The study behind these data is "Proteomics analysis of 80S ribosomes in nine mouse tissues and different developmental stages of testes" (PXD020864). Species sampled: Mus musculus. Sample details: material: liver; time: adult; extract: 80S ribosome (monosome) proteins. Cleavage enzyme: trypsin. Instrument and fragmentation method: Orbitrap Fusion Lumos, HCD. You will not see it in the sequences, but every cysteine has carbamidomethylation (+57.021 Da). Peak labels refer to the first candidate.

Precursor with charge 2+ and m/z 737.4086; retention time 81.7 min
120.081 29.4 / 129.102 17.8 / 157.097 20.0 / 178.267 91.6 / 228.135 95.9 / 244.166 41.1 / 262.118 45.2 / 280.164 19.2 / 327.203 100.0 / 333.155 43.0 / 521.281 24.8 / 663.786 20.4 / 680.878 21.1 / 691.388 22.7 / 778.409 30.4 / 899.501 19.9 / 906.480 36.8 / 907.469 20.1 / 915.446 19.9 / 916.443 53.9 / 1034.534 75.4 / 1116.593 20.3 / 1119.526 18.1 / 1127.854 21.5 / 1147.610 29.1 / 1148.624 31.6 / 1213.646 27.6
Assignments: 129.102: a1 | 157.097: b1 | 228.135: b2 | 327.203: b3 | 521.281: y4 | 691.388: y6 | 778.409: y7 | 906.480: y9 | 1034.534: y11 | 1147.610: y12
Sequences that fit:
- [+43.0058]-IAVIGAGASGLTCIK, 85%
Modified residues: carbamylation on the N-terminus
Formula: C63H112N18O20S
Theoretical neutral mass: 1472.8021 Da
Precursor mass error: +0.4 ppm
Cleavages seen: 8 of 14
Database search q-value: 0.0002
Neutral mass: 1472.803 Da